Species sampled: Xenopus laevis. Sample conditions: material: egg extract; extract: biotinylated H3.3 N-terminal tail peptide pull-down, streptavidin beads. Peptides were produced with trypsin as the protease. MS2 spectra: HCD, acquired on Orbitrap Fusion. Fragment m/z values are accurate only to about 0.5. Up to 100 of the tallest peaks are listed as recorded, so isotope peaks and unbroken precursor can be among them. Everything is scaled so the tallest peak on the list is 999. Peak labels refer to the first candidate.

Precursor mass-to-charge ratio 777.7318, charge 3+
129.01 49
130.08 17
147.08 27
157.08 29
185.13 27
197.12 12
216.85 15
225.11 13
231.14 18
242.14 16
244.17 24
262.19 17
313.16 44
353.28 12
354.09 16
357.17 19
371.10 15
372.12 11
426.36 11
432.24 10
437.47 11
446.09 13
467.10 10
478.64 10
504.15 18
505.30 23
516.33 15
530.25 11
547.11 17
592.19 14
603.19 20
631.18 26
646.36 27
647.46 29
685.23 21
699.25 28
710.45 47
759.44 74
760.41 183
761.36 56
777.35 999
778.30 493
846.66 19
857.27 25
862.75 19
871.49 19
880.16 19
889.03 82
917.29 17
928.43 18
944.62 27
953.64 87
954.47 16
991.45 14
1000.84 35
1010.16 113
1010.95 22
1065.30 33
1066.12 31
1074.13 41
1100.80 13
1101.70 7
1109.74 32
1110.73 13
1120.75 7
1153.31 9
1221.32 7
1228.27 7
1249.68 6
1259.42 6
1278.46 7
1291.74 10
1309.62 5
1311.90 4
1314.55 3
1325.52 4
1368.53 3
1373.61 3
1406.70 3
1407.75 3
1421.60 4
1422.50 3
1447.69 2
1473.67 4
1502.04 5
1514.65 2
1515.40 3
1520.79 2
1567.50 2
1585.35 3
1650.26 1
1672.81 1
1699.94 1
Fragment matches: 147.08 y1 +K, 547.11 y5, 1291.74 y11, 646.36 y11²⁺, 1406.70 y12 +D, 760.41 y13²⁺ +L, 889.03 y15²⁺ +EQ, 953.64 y16²⁺ +E, 1010.16 y17²⁺ +L, 1074.13 y18²⁺ +Q, 1109.74 y19²⁺ +A, 185.13 b2 +IA, 313.16 b3 +Q, 426.36 b4 +L, 129.01 y1-H2O, 530.25 y5-NH3, 685.23 y6-H2O, 880.16 y15-H2O²⁺, 944.62 y16-H2O²⁺, 1407.75 y12 13C
Top candidate: IAQLEEQLDTETKERQNASK
Estimated confidence: 99%
Other contenders: none found
Molecular formula: C96H163N29O38
Theoretical neutral mass: 2330.1714 Da
Intensity explained: 25%
Neutral mass: 2330.174 Da
Stretches of unproven order: E6-Q7, T10-R15, Q16-S19